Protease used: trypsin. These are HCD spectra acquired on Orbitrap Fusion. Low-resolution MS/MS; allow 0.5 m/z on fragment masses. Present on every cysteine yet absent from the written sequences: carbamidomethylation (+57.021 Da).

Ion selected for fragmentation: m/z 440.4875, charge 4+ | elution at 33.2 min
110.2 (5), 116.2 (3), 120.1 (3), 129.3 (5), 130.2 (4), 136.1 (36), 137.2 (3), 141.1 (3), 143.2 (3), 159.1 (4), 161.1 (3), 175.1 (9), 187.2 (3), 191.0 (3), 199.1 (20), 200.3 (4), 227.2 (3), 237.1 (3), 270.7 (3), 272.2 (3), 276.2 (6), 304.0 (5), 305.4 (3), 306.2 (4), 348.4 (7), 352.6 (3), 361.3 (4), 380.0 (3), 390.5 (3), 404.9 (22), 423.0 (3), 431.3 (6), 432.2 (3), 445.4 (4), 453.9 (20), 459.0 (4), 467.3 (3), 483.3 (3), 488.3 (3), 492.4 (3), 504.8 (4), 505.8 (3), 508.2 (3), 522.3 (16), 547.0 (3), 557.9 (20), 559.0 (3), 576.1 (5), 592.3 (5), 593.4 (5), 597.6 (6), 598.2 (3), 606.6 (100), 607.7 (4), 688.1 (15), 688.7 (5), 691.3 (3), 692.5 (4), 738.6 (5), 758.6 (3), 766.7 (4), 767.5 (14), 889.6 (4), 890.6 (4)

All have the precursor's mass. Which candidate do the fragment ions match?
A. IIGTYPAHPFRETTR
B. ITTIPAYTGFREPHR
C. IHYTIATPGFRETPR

A

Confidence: 0.99
Peak labels:
Imm-H 110.2
Imm-F 120.1
Imm-Y 136.1
y1 175.1
a2 199.1
b2 227.2
y2 276.2
y10³⁺ 404.9
y7²⁺ 453.9
y8²⁺ 522.3
y9²⁺ 557.9
y10²⁺ 606.6
y11²⁺ 688.1
y12²⁺ 738.6